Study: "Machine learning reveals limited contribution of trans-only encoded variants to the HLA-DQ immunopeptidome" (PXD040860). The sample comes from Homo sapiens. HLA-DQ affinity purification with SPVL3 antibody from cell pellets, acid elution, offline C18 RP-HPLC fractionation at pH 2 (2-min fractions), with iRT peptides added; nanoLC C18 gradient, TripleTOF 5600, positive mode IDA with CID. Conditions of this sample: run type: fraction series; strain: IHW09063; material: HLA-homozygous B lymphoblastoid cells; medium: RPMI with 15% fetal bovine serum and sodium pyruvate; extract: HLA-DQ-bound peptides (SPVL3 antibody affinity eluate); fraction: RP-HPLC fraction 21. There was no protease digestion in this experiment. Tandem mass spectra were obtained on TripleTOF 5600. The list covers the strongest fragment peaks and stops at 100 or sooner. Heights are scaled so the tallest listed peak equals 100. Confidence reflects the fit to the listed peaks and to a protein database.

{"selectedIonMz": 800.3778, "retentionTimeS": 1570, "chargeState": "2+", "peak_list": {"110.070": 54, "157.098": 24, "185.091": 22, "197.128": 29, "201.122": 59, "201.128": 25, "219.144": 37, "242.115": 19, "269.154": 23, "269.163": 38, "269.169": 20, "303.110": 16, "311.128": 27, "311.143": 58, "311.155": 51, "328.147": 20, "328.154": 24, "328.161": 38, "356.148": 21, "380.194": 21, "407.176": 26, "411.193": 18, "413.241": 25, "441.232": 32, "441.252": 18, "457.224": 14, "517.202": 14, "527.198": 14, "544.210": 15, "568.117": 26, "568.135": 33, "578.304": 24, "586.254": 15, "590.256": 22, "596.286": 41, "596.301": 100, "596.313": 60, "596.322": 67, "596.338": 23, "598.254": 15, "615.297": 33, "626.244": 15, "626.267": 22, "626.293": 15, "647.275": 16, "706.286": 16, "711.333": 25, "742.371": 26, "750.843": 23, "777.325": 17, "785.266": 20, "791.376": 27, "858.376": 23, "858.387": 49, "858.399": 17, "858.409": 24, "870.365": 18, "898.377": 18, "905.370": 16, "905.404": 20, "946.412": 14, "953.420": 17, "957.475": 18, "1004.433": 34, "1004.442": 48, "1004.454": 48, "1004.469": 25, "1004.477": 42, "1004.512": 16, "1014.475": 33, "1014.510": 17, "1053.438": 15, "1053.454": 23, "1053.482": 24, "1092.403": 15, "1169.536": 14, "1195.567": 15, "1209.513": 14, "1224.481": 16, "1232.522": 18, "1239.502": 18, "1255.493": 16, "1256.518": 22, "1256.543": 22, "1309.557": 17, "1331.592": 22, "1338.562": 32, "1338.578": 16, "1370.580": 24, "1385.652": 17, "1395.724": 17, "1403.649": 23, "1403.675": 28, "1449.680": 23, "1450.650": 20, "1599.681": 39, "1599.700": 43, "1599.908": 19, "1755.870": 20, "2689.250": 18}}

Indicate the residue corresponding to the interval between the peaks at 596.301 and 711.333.
The interval measures 115.032 and matches aspartate (D), residue mass 115.027.

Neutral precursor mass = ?
1598.741 Da = 2 × (m/z − 1.00728).

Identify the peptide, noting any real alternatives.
{"VPSGNMGVFDPTEIH": "99%"}

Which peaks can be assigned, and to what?
269.163 y2
596.301 y5
711.333 y6
858.399 y7
957.475 y8
1014.475 y9
1403.649 y13
750.843 y14(2+)
197.128 b2
586.254 b6
742.371 b8
1004.454 b10
1331.592 b13
380.194 y3-H2O
578.304 y5-H2O
1385.652 y13-H2O
626.267 b7-NH3
791.376 p-H2O(2+)
242.115 int. PSG
303.110 int. GNM
328.147 int. PTE
441.232 int. PTEI
544.210 int. PSGNMG
110.070 imm H

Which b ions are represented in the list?
b2, b6, b8, b10 and b13.

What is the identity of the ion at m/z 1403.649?
At m/z 1403.649: y13, corresponding to the last 13 residues (SGNMGVFDPTEIH), charge 1+.